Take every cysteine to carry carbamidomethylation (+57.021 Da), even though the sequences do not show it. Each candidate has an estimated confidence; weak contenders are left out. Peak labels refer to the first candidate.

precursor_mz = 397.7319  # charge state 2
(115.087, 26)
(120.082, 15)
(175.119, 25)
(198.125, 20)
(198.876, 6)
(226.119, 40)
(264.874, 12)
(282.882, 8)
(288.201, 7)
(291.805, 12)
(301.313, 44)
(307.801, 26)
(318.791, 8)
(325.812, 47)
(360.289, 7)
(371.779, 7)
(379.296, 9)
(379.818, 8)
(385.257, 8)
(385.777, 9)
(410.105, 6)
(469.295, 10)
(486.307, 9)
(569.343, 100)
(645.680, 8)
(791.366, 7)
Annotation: 175.12 -> y1, 288.20 -> y2, 569.34 -> y5, 226.12 -> b2, 198.13 -> a2
Plausible peptides:
- QPPPSIR: very weak

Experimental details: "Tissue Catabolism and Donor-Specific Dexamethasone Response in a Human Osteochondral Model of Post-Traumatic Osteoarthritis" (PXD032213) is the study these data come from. Sample: Homo sapiens. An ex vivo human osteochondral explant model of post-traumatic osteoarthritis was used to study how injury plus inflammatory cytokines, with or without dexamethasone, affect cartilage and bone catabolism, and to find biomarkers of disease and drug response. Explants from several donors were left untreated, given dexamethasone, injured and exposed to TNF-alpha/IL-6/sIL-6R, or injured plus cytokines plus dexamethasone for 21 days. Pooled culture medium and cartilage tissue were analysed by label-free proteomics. The sample: material: articular cartilage; clinical group: normal (Collins grade 0-1); treatment: no treatment; time: 21 days culture; medium: low-glucose phenol red-free DMEM. Proteins were digested with trypsin. Which instrument and fragmentation? Q Exactive HF-X and HCD.